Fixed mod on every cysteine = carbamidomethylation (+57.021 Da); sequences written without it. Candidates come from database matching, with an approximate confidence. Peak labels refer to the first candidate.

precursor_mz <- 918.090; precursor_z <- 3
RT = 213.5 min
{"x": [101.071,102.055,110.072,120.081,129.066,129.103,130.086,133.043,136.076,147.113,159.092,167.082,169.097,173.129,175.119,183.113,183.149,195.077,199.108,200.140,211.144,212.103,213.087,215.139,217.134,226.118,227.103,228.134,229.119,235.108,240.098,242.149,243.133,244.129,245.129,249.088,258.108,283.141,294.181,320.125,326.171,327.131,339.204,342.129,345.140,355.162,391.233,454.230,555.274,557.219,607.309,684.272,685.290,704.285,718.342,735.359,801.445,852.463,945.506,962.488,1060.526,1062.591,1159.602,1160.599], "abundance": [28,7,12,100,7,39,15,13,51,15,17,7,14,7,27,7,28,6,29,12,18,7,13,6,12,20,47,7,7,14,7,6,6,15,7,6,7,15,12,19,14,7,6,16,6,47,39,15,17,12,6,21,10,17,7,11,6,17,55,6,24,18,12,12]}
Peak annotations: y1 147.113; y2 294.181; y3 391.233; y5 607.309; y6 735.359; y8 945.506; y9 1060.526; y10 1159.602; b2 227.103; b3 342.129; b5 557.219; b6 704.285; y1-H2O 129.103; y1-NH3 130.086; y6-NH3 718.342; a2 199.108; internal DPI 326.171; internal QTD-H2O 327.131; internal PIQ 339.204; internal QTD 345.140; internal QPE 355.162; internal PEQV 454.230; internal PIQTD 555.274; immonium Q 101.071; immonium E 102.055; immonium F 120.081; immonium C(cam) 133.043; y10 13C 1160.599
Proposed peptides: {"PEDTNFCFQPEQVVDPIQTDPFK isolated at M+1": "toss-up, 60%", "PEDTNFCFQPEQ(+0.98)VVDPIQTDPFK": "long shot, 15%", "PEDTNFCFQ(+0.98)PEQVVDPIQTDPFK": "long shot, 15%"}
Protein: Microtubule-associated protein 4 (MAP4, P27816)

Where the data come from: The sample analysed here came from Homo sapiens. Sample details: strain: primary human umbilical vein endothelial cells (HUVEC); material: cells; extract: nuclear protein fraction; treatment: untreated control; method: Q Exactive, data-dependent label-free. Peptides were fragmented with HCD.